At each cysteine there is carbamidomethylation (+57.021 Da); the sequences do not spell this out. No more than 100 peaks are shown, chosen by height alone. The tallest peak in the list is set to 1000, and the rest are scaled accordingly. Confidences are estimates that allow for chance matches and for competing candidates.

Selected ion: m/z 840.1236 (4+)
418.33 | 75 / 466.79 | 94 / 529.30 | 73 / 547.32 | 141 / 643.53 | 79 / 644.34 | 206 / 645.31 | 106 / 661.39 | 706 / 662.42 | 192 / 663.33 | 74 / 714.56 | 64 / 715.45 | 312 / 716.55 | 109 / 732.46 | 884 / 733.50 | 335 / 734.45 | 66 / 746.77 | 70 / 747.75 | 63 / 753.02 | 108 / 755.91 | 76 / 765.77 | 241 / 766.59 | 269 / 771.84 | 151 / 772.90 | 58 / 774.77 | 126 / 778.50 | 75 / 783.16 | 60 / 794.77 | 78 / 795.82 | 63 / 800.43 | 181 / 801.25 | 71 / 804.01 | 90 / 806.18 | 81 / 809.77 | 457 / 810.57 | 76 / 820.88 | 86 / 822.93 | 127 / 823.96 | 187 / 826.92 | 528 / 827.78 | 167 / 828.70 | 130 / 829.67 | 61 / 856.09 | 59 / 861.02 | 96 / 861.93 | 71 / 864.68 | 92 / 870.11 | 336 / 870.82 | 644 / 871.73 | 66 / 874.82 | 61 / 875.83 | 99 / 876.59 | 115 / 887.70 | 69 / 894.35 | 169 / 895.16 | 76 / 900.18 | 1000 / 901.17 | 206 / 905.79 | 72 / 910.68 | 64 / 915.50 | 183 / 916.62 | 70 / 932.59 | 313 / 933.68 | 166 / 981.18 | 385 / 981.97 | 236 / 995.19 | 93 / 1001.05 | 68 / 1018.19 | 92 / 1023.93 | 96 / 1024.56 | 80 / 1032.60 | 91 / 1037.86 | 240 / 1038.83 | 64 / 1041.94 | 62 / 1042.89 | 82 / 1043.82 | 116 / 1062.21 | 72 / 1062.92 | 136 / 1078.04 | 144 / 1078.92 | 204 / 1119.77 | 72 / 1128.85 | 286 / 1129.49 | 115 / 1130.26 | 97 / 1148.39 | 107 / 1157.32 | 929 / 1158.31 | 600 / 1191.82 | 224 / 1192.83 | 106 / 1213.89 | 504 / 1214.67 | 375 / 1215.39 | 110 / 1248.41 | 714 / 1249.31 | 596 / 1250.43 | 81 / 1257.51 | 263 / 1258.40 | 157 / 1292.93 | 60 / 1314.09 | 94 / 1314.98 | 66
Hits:
1. MVQEQCCHSQLEE[Methyl]LHCATGISLANEQDR	35%
2. MVQE[Methyl]QCCHSQLEELHCATGISLANEQDR	25%
3. MVQEQCCHSQLE[Methyl]ELHCATGISLANEQDR	20%
From protein: Fibulin-1 (FBLN1, P23142) | Protein positions: 63-90 | Measured neutral mass: 3356.465 Da
Peak labels, taking the likeliest candidate: {"418.33": "y3+", "466.79": "y8++", "529.30": "y4-H2O+", "547.32": "y4+", "644.34": "y5-NH3+", "645.31": "y5-NH3+ isotope", "661.39": "y5+", "662.42": "y5+ isotope", "732.46": "y6+", "733.50": "y6+ isotope", "753.02": "b18+++", "809.77": "b20+++", "900.18": "b23+++", "932.59": "y8+", "933.68": "y8+ isotope", "981.18": "b25+++", "1042.89": "b16++", "1078.04": "b17++", "1128.85": "b18++", "1157.32": "b19++", "1213.89": "b20++"}

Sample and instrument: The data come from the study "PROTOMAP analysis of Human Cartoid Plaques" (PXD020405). The origin of the sample is Homo sapiens. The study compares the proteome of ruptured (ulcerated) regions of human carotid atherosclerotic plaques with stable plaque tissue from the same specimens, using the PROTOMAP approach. Sample conditions: material: carotid atherosclerotic plaque tissue; clinical group: carotid atherosclerosis; method: SDS-PAGE in-gel tryptic digest, label-free LC-MS/MS; fraction: gel band 5. Proteins were proteolysed with trypsin. Which fragmentation method? CID. Fragment tolerance: 0.5 m/z.